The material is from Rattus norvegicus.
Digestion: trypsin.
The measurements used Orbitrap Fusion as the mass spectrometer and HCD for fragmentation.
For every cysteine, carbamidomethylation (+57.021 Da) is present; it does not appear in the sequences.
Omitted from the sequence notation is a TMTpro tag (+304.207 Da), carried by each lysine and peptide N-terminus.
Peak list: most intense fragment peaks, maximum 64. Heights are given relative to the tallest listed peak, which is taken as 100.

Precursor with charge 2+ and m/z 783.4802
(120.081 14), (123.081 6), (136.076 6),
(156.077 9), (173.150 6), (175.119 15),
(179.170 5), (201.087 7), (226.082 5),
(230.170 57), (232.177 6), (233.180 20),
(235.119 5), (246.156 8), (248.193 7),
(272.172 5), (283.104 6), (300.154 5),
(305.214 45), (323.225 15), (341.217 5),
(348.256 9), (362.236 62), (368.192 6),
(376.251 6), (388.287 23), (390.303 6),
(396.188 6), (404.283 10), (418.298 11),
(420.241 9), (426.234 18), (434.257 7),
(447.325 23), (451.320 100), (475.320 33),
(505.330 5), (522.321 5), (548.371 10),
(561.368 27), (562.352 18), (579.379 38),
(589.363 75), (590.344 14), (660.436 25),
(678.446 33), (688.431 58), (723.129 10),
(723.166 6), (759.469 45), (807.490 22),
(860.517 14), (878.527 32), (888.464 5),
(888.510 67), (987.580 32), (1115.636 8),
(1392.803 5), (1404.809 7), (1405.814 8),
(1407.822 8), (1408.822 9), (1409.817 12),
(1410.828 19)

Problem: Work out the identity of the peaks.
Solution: y1+ +K (451.320), y2+ +Q (579.379), y3+ +V (678.446), y4+ +E (807.490), y5+ +A (878.527), b1+ +G (362.236), b2+ +L (475.320), b3+ +N (589.363), b4+ +V (688.431), b5+ +A (759.469), b6+ +E (888.510), b7+ +V (987.580), b8+ +Q (1115.636), y2-NH3+ (562.352), y3-H2O+ (660.436), y5-H2O+ (860.517), a2+ (447.325), a3+ (561.368), internal AE (201.087), internal VAE (300.154), whole tag (305.214)

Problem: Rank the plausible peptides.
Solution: GLNVAEVQK
Reliability: 99%

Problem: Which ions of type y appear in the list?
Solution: y1, y2, y3, y4 and y5.

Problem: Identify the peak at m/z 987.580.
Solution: m/z 987.580 is identified as b7+, representing the first 7 residues (GLNVAEV), charge 1+.

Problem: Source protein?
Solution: Slit homolog 1 protein (Slit1, O88279), residues 250 to 258; it is shared, with other genes numbering 1.

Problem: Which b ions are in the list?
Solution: b1, b2, b3, b4, b5, b6, b7 and b8.